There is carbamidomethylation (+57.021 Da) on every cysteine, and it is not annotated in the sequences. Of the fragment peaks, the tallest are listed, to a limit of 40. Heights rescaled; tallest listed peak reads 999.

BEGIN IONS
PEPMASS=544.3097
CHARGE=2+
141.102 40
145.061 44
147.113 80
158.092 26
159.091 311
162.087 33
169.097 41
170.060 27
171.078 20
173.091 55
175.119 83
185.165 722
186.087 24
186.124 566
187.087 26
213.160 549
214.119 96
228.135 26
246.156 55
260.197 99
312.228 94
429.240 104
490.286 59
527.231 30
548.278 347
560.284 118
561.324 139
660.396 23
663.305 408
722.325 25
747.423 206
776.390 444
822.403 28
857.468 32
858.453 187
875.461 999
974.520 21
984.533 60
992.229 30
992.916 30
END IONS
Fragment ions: 175.119: y(1), 548.278: y(5), 663.305: y(6), 776.390: y(7), 875.461: y(8), 974.520: y(9), 213.160: b(2), 312.228: b(3), 158.092: y(1)-NH3, 185.165: a(2), 186.087: internal AN
Rank 1: IVVIDSANTR
Estimated probability: 0.99
Modified residues: none | Elemental formula: C46H82N14O16 | Explained intensity: 59% | Bonds covered: 6 of 9 | Protein: Lipase_3 domain-containing protein (CELE_W06B4.1, Q23196) | Residues: 49-58 | Order not shown by the fragments: S6-T9

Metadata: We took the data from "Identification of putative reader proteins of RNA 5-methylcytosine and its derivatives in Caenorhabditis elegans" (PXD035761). Derived from Caenorhabditis elegans. Proteolysis was carried out with trypsin. Instrument for these spectra: Q Exactive. Peaks come from MaxQuant's processed lists, in which most multiply charged fragments are given as 1+.